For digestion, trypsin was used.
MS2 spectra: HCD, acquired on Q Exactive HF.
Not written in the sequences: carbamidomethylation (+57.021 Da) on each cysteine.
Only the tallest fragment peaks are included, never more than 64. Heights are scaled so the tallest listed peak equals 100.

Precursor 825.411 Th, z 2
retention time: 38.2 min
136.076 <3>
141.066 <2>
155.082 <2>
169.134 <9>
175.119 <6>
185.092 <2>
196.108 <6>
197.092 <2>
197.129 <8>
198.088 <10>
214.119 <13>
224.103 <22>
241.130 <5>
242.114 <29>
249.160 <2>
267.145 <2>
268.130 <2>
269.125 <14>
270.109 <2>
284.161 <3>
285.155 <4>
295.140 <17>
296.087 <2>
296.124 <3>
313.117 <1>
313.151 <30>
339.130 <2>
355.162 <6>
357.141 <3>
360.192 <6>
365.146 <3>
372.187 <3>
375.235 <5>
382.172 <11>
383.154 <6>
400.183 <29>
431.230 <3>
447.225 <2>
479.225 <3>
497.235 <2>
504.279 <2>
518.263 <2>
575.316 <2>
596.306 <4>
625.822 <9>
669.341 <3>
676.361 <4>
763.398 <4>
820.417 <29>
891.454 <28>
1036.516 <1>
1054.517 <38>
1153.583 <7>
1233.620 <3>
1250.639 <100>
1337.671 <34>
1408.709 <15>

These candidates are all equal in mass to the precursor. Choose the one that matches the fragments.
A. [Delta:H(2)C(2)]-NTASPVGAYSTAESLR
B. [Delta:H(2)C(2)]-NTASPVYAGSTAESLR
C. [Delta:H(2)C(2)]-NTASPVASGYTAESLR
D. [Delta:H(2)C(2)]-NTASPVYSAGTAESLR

B, [Delta:H(2)C(2)]-NTASPVYAGSTAESLR.

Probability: 90%
Interpreted peaks: 175.119 (y1), 375.235 (y3), 504.279 (y4), 575.316 (y5), 676.361 (y6), 763.398 (y7), 820.417 (y8), 891.454 (y9), 1054.517 (y10), 1153.583 (y11), 1250.639 (y12), 625.822 (y12^2), 1337.671 (y13), 669.341 (y13^2), 1408.709 (y14), 141.066 (b1), 242.114 (b2), 313.151 (b3), 400.183 (b4), 497.235 (b5), 596.306 (b6), 1036.516 (y10-18), 1233.620 (y12-17), 224.103 (b2-18), 295.140 (b3-18), 296.124 (b3-17), 382.172 (b4-18), 383.154 (b4-17), 479.225 (b5-18), 214.119 (a2), 285.155 (a3), 372.187 (a4), 169.134 (internal PV-28), 185.092 (internal SP), 197.129 (internal PV), 284.161 (internal SPV), 360.192 (internal PVY), 431.230 (internal PVYA), 447.225 (internal SPVY), 136.076 (imm. Y)